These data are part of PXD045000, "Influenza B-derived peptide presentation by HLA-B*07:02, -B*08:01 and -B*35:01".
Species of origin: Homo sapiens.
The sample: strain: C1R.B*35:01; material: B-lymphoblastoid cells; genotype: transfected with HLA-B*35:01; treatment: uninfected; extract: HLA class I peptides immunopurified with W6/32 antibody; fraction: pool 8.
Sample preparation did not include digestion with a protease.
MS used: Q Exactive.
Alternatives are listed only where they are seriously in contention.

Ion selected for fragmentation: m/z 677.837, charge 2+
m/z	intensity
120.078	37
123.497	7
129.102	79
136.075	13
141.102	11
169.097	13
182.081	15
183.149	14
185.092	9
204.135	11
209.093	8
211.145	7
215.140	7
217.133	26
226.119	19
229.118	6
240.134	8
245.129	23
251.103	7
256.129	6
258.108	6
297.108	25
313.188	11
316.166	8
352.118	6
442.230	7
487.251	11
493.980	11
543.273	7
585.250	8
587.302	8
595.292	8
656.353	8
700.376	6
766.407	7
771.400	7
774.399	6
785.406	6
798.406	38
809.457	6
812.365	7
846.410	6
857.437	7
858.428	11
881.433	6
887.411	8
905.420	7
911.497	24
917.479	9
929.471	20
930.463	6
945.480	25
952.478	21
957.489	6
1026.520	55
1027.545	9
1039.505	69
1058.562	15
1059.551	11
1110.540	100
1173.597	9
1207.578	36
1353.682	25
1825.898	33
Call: FPASADRTVIDY
Posterior probability: 99%
Formula: C61H91N15O20
Backbone bonds with an ion: 9 of 11
From protein: Protein disulfide-isomerase (P4HB, P07237)
Location: 446-457
Taxon: Homo sapiens
Observed mass: 1353.659 Da
Interpreted peaks:
120.078	37	Imm-F
123.497	7	n/a
129.102	79	n/a
136.075	13	Imm-Y
141.102	11	PA-CO internal
169.097	13	PA internal
182.081	15	y1+
183.149	14	n/a
185.092	9	n/a
204.135	11	n/a
209.093	8	n/a
211.145	7	n/a
215.140	7	n/a
217.133	26	a2+
226.119	19	n/a
229.118	6	ID internal
240.134	8	n/a
245.129	23	b2+
251.103	7	n/a
256.129	6	PAS internal
258.108	6	n/a
297.108	25	y2+
313.188	11	n/a
316.166	8	b3+
352.118	6	n/a
442.230	7	n/a
487.251	11	n/a
493.980	11	n/a
543.273	7	n/a
585.250	8	n/a
587.302	8	b11++
595.292	8	y11-H2O++
656.353	8	n/a
700.376	6	n/a
766.407	7	y6+
771.400	7	n/a
774.399	6	n/a
785.406	6	n/a
798.406	38	n/a
809.457	6	n/a
812.365	7	n/a
846.410	6	b8+
857.437	7	n/a
858.428	11	n/a
881.433	6	y7+
887.411	8	n/a
905.420	7	n/a
911.497	24	n/a
917.479	9	a9+
929.471	20	n/a
930.463	6	n/a
945.480	25	b9+
952.478	21	y8+
957.489	6	n/a
1026.520	55	n/a
1027.545	9	n/a
1039.505	69	y9+
1058.562	15	b10+
1059.551	11	n/a
1110.540	100	y10+
1173.597	9	b11+
1207.578	36	n/a
1353.682	25	n/a
1825.898	33	n/a